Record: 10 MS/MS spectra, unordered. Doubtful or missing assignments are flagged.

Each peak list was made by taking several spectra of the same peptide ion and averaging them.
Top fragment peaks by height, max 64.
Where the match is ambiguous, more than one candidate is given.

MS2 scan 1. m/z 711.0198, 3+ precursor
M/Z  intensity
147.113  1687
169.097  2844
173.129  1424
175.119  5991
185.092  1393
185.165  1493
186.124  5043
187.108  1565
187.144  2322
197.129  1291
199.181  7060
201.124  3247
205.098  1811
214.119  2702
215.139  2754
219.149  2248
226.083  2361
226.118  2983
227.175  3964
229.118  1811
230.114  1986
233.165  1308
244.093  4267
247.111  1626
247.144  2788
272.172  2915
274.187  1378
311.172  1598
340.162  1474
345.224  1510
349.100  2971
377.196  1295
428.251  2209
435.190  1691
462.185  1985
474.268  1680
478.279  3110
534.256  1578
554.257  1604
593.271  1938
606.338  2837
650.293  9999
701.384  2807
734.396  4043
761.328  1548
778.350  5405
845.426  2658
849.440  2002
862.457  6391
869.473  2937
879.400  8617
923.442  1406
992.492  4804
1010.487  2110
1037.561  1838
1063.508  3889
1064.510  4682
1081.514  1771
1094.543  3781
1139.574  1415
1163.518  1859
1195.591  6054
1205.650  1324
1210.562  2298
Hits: {"IDKAPQNVDSALTQGSEMAR": "firm, 99%"}
Calculated monoisotopic mass: 2130.0375 Da; Backbone bonds with an ion: 10 of 19
What each peak is:
- 650.293: y6
- 879.400: y8
- 175.119: y1
- 778.350: y7
- 992.492: y9
- 1064.510: y10 M+1
- 1063.508: y10
- 201.124: a2
- 428.251: b4
- 849.440: b8-NH3
- 593.271: y5
- 229.118: b2
- 554.257: PQNVD internal
- 761.328: y7-NH3
- 340.162: PQN internal
- 1139.574: b11
- 377.196: y3

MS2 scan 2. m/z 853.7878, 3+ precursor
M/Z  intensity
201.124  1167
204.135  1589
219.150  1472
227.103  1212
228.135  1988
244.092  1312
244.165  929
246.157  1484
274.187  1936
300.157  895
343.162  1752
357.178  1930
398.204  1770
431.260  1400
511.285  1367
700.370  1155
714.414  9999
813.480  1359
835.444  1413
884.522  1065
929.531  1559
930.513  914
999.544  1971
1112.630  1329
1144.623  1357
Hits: {"INEVMIYAQNTGLIDAVPSVNIGK": "good, 90%"}
Calculated monoisotopic mass: 2558.3414 Da; Backbone bonds with an ion: 10 of 23
What each peak is:
- 714.414: y7
- 228.135: b2
- 999.544: y10
- 357.178: b3
- 398.204: PSVN internal
- 343.162: NEV internal
- 204.135: y2
- 431.260: y4
- 511.285: PSVNI internal
- 813.480: y8
- 1112.630: y11
- 244.092: NE internal
- 700.370: b6
- 884.522: y9
- 300.157: IDA internal

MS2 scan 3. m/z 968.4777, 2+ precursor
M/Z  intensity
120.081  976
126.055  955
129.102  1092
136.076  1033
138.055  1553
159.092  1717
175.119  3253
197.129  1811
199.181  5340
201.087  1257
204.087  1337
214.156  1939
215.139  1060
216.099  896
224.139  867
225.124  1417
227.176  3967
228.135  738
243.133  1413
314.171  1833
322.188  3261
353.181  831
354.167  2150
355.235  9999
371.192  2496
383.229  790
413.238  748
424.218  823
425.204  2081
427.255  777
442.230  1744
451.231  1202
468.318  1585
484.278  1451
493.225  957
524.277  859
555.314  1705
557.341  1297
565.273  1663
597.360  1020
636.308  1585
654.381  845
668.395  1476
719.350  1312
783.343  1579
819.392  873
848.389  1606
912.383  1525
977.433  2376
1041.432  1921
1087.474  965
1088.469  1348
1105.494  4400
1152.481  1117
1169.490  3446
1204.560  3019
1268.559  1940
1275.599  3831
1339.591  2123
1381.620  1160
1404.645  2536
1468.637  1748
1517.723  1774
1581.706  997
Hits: {"IIQLEAVQEEM(ox)ANEFR": "firm, 99%"}
Calculated monoisotopic mass: 1934.9408 Da; Backbone bonds with an ion: 14 of 15
What each peak is:
- 355.235: b3
- 199.181: a2
- 1105.494: y9-CH4SO
- 227.176: b2
- 1275.599: y11-CH4SO
- 1169.490: y9
- 322.188: y2
- 175.119: y1
- 1204.560: y10-CH4SO
- 1404.645: y12-CH4SO
- 371.192: QLE internal
- 977.433: y8-CH4SO
- 1339.591: y11
- 1268.559: y10
- 1041.432: y8
- 314.171: LEA internal
- 1517.723: y13-CH4SO
- 1468.637: y12
- 442.230: QLEA internal
- 565.273: y4
- 848.389: y7-CH4SO
- 468.318: b4
- 636.308: y5
- 783.343: y6
- 912.383: y7
- 668.395: b6
- 484.278: IQLE internal
- 225.124: LE-H2O internal
- 243.133: LE internal
- 719.350: y6-CH4SO
- 201.087: EA internal
- 451.231: y3
- 215.139: LE-CO internal
- 597.360: b5
- 1581.706: y13
- 120.081: imm F
- 353.181: QLE-H2O internal
- 413.238: LEAV internal
- 228.135: VQ internal

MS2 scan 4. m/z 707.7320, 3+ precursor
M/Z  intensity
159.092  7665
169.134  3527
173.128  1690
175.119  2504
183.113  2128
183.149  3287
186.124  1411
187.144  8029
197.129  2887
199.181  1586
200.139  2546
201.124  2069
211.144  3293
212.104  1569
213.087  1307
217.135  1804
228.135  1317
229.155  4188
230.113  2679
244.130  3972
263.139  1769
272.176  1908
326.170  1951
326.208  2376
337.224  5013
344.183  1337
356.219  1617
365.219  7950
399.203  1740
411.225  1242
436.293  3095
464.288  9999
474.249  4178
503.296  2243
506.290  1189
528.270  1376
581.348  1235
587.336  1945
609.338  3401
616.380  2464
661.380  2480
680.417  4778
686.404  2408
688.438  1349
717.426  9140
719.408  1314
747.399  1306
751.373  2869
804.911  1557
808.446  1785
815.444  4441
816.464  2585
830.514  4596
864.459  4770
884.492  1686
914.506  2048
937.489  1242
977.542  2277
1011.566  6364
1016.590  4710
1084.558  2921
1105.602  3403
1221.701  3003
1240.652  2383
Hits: {"INVHTADILQWITLQTVR": "firm, 99%"}
Calculated monoisotopic mass: 2120.1742 Da; Backbone bonds with an ion: 10 of 17
What each peak is:
- 717.426: y6
- 159.092: imm W
- 864.459: b8
- 1016.590: y8
- 830.514: y7
- 1105.602: b10
- 751.373: b7
- 200.139: a2
- 175.119: y1
- 616.380: y5
- 977.542: b9
- 503.296: y4
- 228.135: b2

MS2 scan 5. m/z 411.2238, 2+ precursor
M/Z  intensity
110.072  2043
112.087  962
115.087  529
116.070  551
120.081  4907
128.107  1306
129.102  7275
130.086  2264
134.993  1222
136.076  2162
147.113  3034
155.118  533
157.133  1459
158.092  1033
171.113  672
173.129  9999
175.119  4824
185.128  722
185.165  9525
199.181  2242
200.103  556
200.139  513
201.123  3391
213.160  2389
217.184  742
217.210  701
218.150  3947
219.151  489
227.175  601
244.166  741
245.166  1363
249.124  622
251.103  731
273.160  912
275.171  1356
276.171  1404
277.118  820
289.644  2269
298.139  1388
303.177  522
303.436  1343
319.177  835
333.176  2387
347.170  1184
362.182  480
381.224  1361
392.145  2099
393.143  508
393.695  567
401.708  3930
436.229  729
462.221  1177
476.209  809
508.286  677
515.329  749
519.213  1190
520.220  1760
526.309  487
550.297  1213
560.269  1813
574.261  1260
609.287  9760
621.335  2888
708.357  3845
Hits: {"IVFEDAK": "firm, 99%"}
Calculated monoisotopic mass: 820.4331 Da; Backbone bonds with an ion: 6 of 6
What each peak is:
- 609.287: y5
- 185.165: a2
- 129.102: y1-H2O
- 120.081: imm F
- 218.150: y2
- 708.357: y6
- 201.123: y2-NH3
- 147.113: y1
- 213.160: b2
- 333.176: y3
- 130.086: y1-NH3
- 392.145: FED internal
- 462.221: y4
- 200.139: y2-H2O
- 393.143: FED internal M+1
- 219.151: y2 M+1

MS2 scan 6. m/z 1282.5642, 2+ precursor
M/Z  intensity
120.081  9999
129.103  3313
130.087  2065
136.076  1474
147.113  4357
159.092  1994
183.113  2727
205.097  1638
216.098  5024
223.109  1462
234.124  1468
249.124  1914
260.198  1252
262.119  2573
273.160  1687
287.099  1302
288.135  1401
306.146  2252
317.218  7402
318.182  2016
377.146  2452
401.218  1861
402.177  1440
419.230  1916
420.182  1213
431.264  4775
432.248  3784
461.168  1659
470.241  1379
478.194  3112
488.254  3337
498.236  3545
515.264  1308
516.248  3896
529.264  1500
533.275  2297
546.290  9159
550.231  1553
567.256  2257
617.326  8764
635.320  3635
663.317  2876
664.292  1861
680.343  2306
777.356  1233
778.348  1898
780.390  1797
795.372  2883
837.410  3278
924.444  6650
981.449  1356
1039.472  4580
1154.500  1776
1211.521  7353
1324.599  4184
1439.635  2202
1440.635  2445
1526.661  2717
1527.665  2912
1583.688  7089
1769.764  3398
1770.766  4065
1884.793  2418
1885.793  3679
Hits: {"IGFTNFDWGSDLGDDSGYANN(deam)GIK": "good, 85%", "IGFTNFDWGSDLGDDSGYAN(deam)NGIK": "speculative, 10%"}
Calculated monoisotopic mass: 2563.1139 Da; Backbone bonds with an ion: 21 of 23
What each peak is, assuming the first:
- 120.081: imm F
- 546.290: y5
- 617.326: y6
- 317.218: y3
- 1211.521: y12
- 1583.688: y16
- 924.444: y9
- 216.098: TN internal
- 1039.472: y10
- 147.113: y1
- 1324.599: y13
- 1770.766: y17 M+1
- 516.248: b5-NH3
- 432.248: y4
- 1885.793: y18 M+1
- 1769.764: y17
- 129.103: y1-H2O
- 837.410: y8
- 478.194: TNFD internal
- 1527.665: y15 M+1
- 795.372: b7
- 663.317: b6-NH3
- 1526.661: y15
- 262.119: NF internal
- 377.146: NFD internal
- 1440.635: y14 M+1
- 1884.793: y18
- 680.343: b6
- 533.275: b5
- 306.146: GFT internal
- 1439.635: y14
- 130.087: y1-NH3
- 318.182: b3
- 159.092: imm W
- 419.230: b4
- 249.124: FT internal
- 778.348: b7-NH3
- 401.218: b4-H2O
- 780.390: y7
- 1154.500: y11
- 205.097: GF internal
- 529.264: y5-NH3
- 136.076: imm Y
- 234.124: NF-CO internal
- 288.135: GFT-H2O internal
- 981.449: b8
- 515.264: b5-H2O
- 287.099: NN(deam)G internal
- 260.198: y2
- 777.356: b7-H2O
- 420.182: GFTN internal

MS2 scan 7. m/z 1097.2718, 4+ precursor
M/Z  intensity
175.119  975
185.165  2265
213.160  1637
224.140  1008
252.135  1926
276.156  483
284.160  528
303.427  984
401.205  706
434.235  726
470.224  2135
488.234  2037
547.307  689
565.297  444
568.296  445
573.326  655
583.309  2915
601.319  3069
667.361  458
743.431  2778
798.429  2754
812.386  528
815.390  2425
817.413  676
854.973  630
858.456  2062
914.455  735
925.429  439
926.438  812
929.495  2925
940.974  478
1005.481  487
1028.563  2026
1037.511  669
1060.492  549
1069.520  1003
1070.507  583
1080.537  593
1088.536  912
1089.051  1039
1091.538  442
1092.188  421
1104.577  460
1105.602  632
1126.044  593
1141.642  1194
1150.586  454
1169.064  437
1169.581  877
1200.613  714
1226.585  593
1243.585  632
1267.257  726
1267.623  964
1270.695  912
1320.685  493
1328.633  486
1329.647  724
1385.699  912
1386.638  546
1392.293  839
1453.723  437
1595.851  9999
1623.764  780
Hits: {"IVEDMASGLSHYLADQGFDSLQEM(ox)VGLANHNIVPAEDLDR": "tentative, 60%", "another sequence or form": "tentative, 40%"}
What each peak is:
- 815.390: y7
- 185.165: a2
- 213.160: b2
- 175.119: y1
- 1169.581: y21^2 M+1
- 1623.764: y29^2
- 914.455: y8
- 817.413: y15^2
- 1226.585: y22^2
- 1328.633: y24^2
- 1169.064: y21^2

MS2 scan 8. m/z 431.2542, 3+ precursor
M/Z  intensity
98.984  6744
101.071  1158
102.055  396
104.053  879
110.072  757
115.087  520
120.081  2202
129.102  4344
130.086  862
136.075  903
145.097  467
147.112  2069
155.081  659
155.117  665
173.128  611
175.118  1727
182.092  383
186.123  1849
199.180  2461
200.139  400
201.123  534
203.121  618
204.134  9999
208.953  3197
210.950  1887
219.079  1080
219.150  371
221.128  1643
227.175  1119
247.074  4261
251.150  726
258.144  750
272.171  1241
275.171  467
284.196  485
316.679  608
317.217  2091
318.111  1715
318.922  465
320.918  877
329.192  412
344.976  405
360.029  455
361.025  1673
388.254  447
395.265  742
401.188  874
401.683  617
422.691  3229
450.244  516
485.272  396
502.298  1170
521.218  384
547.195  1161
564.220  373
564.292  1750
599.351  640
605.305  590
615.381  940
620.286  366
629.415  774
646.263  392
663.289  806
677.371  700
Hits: {"IHGAANILNLQK": "firm, 99%"}
Calculated monoisotopic mass: 1290.7408 Da; Backbone bonds with an ion: 8 of 11
What each peak is:
- 129.102: y1-H2O
- 147.112: y1
- 564.292: b6
- 502.298: y4
- 101.071: imm Q
- 615.381: y5
- 130.086: y1-NH3
- 110.072: imm H
- 258.144: y2-NH3
- 251.150: b2
- 677.371: b7
- 450.244: b5
- 275.171: y2
- 388.254: y3
- 485.272: y4-NH3

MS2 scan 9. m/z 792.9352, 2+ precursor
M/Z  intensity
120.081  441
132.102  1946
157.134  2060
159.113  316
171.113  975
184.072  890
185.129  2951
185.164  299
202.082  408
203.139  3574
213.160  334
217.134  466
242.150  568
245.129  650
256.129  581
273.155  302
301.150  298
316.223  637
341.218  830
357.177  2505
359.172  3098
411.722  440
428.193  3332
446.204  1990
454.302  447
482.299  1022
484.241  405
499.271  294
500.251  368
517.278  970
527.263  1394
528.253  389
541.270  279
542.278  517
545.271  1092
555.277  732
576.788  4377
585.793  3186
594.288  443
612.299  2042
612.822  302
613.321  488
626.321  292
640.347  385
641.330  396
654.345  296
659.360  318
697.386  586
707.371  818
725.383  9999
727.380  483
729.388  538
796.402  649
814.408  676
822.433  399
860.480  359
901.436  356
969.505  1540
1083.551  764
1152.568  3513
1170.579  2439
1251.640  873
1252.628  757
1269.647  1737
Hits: {"IGADPTGLPFNSVIAL": "firm, 99%"}
Calculated monoisotopic mass: 1583.8559 Da; Backbone bonds with an ion: 13 of 15
What each peak is:
- 725.383: b8
- 203.139: y2
- 1152.568: b12-H2O
- 359.172: PFN internal
- 185.129: y2-H2O
- 357.177: b4
- 1170.579: b12
- 612.299: b7
- 446.204: PFNS internal
- 132.102: y1
- 1269.647: b13
- 969.505: b10
- 545.271: PFNSV internal
- 171.113: b2
- 184.072: NS-H2O internal
- 1251.640: b13-H2O
- 707.371: b8-H2O
- 1083.551: b11
- 1252.628: b13-NH3
- 555.277: b6
- 245.129: PF internal
- 316.223: y3
- 697.386: a8
- 256.129: PTG internal
- 242.150: b3
- 217.134: PF-CO internal
- 594.288: b7-H2O
- 120.081: imm F
- 202.082: NS internal
- 822.433: b9
- 860.480: y8
- 213.160: VI internal
- 185.164: VI-CO internal
- 301.150: NSV internal

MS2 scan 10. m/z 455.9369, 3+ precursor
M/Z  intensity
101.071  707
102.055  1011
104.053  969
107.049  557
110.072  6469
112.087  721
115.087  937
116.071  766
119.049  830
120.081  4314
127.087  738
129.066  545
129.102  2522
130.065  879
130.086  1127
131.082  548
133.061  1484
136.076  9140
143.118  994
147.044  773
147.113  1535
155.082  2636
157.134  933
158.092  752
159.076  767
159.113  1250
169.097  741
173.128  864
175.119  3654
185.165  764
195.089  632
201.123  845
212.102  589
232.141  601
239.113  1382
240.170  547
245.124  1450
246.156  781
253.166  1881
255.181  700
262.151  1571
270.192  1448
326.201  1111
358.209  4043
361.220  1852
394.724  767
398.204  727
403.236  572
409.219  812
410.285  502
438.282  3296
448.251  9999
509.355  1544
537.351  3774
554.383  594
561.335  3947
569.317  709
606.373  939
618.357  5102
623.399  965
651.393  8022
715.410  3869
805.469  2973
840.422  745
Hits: {"IRPAVNPGISVSR": "firm, 99%"}
Calculated monoisotopic mass: 1364.7888 Da; Backbone bonds with an ion: 10 of 12
What each peak is:
- 448.251: y4
- 651.393: b6
- 618.357: y6
- 358.209: y7^2
- 561.335: y5
- 715.410: y7
- 537.351: b5
- 175.119: y1
- 438.282: b4
- 805.469: b8
- 155.082: PG internal
- 253.166: b2-NH3
- 361.220: y3
- 262.151: y2
- 509.355: a5
- 245.124: y2-NH3
- 270.192: b2
- 326.201: b6^2
- 623.399: a6
- 173.128: IS-CO internal
- 201.123: IS internal
- 394.724: b8-NH3^2
- 158.092: y1-NH3
- 169.097: PA internal
- 127.087: b2-NH3^2
- 112.087: imm R-NH3
- 212.102: NP internal
- 403.236: b8^2
- 410.285: a4

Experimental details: Organism(s): Escherichia coli. Ions fragmented via HCD.